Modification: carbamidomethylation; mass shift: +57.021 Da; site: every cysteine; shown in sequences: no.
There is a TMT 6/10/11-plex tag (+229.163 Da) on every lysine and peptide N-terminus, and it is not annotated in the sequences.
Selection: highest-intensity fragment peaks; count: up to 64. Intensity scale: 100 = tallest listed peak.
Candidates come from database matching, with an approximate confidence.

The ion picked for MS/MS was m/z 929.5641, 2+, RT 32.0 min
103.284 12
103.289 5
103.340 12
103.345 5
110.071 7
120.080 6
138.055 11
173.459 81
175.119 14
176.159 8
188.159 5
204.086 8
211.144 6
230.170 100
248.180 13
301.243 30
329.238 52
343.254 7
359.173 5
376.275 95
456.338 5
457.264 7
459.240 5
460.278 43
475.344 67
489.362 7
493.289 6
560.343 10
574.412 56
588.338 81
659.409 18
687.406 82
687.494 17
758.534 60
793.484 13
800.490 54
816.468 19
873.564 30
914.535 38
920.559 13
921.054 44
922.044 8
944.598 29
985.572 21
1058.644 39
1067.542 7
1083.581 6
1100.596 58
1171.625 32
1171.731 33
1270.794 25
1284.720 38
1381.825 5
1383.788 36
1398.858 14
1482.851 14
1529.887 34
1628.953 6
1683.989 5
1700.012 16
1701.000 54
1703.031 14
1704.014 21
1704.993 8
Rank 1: VMQVLNADAIVVK
Chance of being right: 0.99
Mods: only the fixed ones
Theoretical neutral mass: 1857.1163 Da
Error: -1.4 ppm
Organism: Homo sapiens
Fragment annotation:
103.284 12 ?
103.289 5 ?
103.340 12 ?
103.345 5 ?
110.071 7 ?
120.080 6 ?
138.055 11 ?
173.459 81 ?
175.119 14 ?
176.159 8 ?
188.159 5 ?
204.086 8 ?
211.144 6 ?
230.170 100 cleaved tag
248.180 13 ?
301.243 30 a1
329.238 52 b1
343.254 7 ?
359.173 5 internal MQV
376.275 95 y1
456.338 5 ?
457.264 7 ?
459.240 5 ?
460.278 43 b2
475.344 67 y2
489.362 7 ?
493.289 6 ?
560.343 10 a3
574.412 56 y3
588.338 81 b3
659.409 18 a4
687.406 82 b4
687.494 17 y4
758.534 60 y5
793.484 13 ?
800.490 54 b5
816.468 19 ?
873.564 30 y6
914.535 38 b6
920.559 13 prec-H2O++
921.054 44 prec-NH3++
922.044 8 ?
944.598 29 y7
985.572 21 b7
1058.644 39 y8
1067.542 7 ?
1083.581 6 b8-NH3
1100.596 58 b8
1171.625 32 b9
1171.731 33 y9
1270.794 25 y10
1284.720 38 b10
1381.825 5 y11-NH3
1383.788 36 b11
1398.858 14 y11
1482.851 14 b12
1529.887 34 y12
1628.953 6 ?
1683.989 5 ?
1700.012 16 ?
1701.000 54 ?
1703.031 14 ?
1704.014 21 ?
1704.993 8 ?

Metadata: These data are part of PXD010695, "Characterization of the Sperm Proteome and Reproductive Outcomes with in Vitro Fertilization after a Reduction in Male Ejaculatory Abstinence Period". Species of origin: Homo sapiens. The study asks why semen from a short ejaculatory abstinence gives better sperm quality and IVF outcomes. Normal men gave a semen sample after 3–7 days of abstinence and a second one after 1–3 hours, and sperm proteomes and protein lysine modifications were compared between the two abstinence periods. Sample conditions: material: sperm from semen; clinical group: normal. The protease used was trypsin. The spectra come from Orbitrap Fusion, and fragmentation was by HCD.